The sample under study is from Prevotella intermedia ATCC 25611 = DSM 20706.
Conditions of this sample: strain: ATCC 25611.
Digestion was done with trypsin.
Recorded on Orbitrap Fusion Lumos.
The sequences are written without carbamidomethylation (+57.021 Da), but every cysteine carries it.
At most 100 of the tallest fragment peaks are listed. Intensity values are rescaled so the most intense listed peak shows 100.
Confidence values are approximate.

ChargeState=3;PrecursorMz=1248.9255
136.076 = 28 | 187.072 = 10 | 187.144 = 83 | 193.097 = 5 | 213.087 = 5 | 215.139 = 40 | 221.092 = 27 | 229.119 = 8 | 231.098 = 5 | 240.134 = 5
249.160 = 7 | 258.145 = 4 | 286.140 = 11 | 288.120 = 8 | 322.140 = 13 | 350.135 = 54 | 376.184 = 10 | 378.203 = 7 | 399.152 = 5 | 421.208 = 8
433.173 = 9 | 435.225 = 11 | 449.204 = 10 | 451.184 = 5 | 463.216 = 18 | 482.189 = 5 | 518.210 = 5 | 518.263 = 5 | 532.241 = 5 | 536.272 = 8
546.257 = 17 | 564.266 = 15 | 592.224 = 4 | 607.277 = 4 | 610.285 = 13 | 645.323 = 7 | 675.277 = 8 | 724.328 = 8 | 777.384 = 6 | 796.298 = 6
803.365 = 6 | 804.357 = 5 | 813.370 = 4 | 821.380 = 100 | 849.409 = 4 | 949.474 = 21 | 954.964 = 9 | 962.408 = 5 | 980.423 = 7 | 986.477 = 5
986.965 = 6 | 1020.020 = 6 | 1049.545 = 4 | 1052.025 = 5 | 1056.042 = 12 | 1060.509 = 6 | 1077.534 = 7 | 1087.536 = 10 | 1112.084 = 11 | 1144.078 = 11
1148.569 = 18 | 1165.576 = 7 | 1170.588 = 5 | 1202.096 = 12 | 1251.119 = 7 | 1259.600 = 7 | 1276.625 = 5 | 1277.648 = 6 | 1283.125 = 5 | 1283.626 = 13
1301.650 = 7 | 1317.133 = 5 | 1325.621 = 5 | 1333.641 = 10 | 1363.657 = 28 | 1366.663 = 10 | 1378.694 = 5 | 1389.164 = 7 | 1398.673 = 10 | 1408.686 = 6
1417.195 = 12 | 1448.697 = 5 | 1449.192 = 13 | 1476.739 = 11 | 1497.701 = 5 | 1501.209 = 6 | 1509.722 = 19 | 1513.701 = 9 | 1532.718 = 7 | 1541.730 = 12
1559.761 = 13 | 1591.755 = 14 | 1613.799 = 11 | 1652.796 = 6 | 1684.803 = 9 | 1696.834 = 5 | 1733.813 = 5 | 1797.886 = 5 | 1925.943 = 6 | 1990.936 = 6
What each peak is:
136.076 imm(Y)
187.072 int GE
187.144 a2
193.097 int YG-CO
213.087 int ET-H2O
215.139 b2
221.092 int YG
229.119 int EV
231.098 int ET
286.140 int GEV
288.120 int GET
350.135 int YGE
376.184 y4
378.203 b3
435.225 b4
449.204 int YGEV
463.216 y5
536.272 a5
546.257 b5-H2O
564.266 b5
610.285 y6
645.323 b6-H2O
724.328 y7
803.365 y8-H2O
804.357 y8-NH3
821.380 y8
849.409 b8
949.474 y9
986.477 y18-H2O++
986.965 y18-NH3++
1020.020 y19-CH4SO++
1052.025 y19++
1060.509 y10-NH3
1077.534 y10
1087.536 y20++
1112.084 y21-CH4SO++
1144.078 y21++
1148.569 y11
1251.119 y23-CH4SO++
1259.600 y12-NH3
1276.625 y12
1283.125 y23++
1283.626 y23++ isotope
1301.650 y24-CH4SO++
1325.621 b24-H2O++
1333.641 y24++
1363.657 y13
1389.164 y25-H2O++
1398.673 b25++
1448.697 y26++
1449.192 y26++ isotope
1476.739 y14
1509.722 y28-CH4SO++
1532.718 y28-H2O++
1541.730 y28++
1613.799 y15
1696.834 y16-CH4SO
1733.813 b32-NH3++
1797.886 y17-CH4SO
1925.943 y18-CH4SO
Peptide: TIYGEVGETETYDIAIQTM[Oxidation]HLSQAQKPNFSGGDK (prob. 0.99)
Modifications: oxidation on M19
Calculated mass: 3743.7625 Da
Precursor mass error: -2.1 ppm
Bonds covered: 23 of 33
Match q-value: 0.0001
Measured neutral mass: 3743.755 Da